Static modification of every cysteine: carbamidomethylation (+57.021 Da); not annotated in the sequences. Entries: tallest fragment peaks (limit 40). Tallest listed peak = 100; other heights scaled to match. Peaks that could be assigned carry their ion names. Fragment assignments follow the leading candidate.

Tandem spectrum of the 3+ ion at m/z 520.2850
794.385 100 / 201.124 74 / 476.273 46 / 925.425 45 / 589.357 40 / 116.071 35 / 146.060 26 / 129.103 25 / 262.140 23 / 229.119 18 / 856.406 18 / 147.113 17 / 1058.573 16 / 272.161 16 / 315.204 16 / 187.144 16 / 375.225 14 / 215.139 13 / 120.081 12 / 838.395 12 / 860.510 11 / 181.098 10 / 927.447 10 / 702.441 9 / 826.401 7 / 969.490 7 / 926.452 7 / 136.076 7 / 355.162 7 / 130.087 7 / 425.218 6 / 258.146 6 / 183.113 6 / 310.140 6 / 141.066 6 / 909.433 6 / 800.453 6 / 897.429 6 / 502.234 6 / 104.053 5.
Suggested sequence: no confident match
Precursor neutral mass: 1557.833 Da

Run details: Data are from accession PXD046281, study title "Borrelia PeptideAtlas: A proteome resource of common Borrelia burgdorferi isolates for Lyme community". The sample was prepared from Borreliella burgdorferi. Sample conditions: run type: fraction series; strain: B31-5A4; extract: total proteome, high pH reversed-phase fractionation; fraction: fraction 1.